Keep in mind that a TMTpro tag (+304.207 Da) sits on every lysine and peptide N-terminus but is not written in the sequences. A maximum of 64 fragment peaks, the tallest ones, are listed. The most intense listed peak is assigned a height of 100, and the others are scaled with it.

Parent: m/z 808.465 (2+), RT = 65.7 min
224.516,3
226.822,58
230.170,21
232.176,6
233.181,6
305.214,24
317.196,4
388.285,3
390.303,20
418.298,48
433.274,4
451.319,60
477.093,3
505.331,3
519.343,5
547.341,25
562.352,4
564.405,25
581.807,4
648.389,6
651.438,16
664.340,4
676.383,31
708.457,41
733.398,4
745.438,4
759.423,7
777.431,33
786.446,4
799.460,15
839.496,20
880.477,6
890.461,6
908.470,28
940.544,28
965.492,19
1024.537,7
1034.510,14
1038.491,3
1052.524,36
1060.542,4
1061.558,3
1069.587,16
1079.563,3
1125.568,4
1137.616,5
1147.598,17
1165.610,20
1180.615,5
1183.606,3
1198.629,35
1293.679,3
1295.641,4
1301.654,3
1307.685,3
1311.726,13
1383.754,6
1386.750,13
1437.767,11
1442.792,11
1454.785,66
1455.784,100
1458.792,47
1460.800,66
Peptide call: IEETMGSIK 99%
Backbone bonds with an ion: 8 of 8
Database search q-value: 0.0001
Organism: Bdellovibrio bacteriovorus
Observed mass: 1614.915 Da
Order not fixed by the main ion series: none
Assigned peaks: 305.214 (intact tag); 390.303 (a1); 418.298 (b1); 451.319 (y1); 519.343 (a2); 547.341 (b2); 564.405 (y2); 648.389 (a3); 651.438 (y3); 676.383 (b3); 708.457 (y4); 759.423 (b4-H2O); 777.431 (b4); 799.460 (precursor-H2O^2); 839.496 (y5); 880.477 (a5); 890.461 (b5-H2O); 908.470 (b5); 940.544 (y6); 965.492 (b6); 1034.510 (b7-H2O); 1052.524 (b7); 1069.587 (y7); 1137.616 (a8); 1147.598 (b8-H2O); 1165.610 (b8); 1180.615 (y8-H2O); 1198.629 (y8)

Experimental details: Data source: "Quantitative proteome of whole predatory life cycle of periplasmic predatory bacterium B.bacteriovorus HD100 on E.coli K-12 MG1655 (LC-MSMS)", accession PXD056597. The sample is from Bdellovibrio bacteriovorus HD100. Sample conditions: strain: HD100 and K-12 MG1655; material: cell pellet; genotype: wild type; medium: Ca/HEPES buffer. Proteins were proteolysed with trypsin. For these measurements the instrument was Orbitrap Fusion Lumos.